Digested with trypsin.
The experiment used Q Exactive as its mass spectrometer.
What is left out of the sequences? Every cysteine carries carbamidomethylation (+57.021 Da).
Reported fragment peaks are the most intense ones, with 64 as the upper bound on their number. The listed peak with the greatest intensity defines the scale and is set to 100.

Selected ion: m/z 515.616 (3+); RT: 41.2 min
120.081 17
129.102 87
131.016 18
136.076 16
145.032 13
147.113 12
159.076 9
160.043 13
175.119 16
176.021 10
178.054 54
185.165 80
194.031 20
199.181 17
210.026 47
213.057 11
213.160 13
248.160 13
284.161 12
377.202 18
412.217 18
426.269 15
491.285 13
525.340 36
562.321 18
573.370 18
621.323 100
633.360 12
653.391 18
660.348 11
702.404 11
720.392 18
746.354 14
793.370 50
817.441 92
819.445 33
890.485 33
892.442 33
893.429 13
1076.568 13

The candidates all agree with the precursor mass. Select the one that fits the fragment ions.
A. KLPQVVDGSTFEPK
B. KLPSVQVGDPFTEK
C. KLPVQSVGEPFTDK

It's B: KLPSVQVGDPFTEK. Matches among the b and y ions: 2 for A, 8 for B and 4 for C.

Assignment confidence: confident, 99%
Interpreted peaks: 120.081 immonium F, 129.102 y1-H2O, 147.113 y1, 284.161 int(PSV), 377.202 y3, 412.217 int(PSVQ), 426.269 b4, 525.340 b5, 621.323 y5, 653.391 b6, 793.370 y7, 892.442 y8